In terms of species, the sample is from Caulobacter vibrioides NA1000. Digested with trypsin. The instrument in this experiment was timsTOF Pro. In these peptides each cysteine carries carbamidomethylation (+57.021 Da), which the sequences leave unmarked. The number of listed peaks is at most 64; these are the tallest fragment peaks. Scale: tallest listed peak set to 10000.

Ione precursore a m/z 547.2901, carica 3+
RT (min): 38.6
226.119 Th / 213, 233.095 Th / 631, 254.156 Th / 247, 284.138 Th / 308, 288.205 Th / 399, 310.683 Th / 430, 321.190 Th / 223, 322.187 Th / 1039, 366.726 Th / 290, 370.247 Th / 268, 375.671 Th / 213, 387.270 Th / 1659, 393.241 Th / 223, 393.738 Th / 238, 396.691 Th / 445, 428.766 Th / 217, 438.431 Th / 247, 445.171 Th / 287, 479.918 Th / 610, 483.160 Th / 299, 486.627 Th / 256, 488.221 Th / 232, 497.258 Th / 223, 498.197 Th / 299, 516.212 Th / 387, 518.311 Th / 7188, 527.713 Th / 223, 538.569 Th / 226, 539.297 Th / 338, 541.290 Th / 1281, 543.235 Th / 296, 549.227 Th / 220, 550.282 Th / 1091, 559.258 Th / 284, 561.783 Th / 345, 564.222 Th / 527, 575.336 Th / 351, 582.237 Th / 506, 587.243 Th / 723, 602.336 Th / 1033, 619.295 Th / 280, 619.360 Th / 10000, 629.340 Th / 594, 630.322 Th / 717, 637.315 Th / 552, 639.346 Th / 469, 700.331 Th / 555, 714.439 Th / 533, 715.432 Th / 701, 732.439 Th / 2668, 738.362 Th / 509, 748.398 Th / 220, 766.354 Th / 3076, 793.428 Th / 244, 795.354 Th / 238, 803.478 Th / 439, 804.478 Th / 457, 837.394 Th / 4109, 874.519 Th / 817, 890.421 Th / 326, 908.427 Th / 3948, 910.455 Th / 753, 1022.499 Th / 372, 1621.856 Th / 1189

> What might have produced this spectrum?
1. IAHPMSEAALTMVLR [probable, 90%]

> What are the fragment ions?
288.205 = y2, 387.270 = y3, 518.311 = y4, 619.360 = y5, 732.439 = y6, 366.726 = y6^2, 803.478 = y7, 874.519 = y8, 322.187 = b3, 550.282 = b5, 637.315 = b6, 766.354 = b7, 837.394 = b8, 908.427 = b9, 561.783 = b11^2, 370.247 = y3-NH3, 602.336 = y5-NH3, 714.439 = y6-H2O, 393.241 = y7-H2O^2, 619.295 = b6-H2O, 890.421 = b9-H2O, 738.362 = a7, 541.290 = precursor-H2O^3, 233.095 = int. TM, 445.171 = int. PMSE, 516.212 = int. PMSEA, 804.478 = y7 13C

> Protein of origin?
Probable branched-chain-amino-acid aminotransferase (CCNA_01818, A0A0H3CAD9), residues 62 to 76.

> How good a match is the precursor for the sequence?
Theoretical m/z = 547.2935, thus error = -6.2 ppm.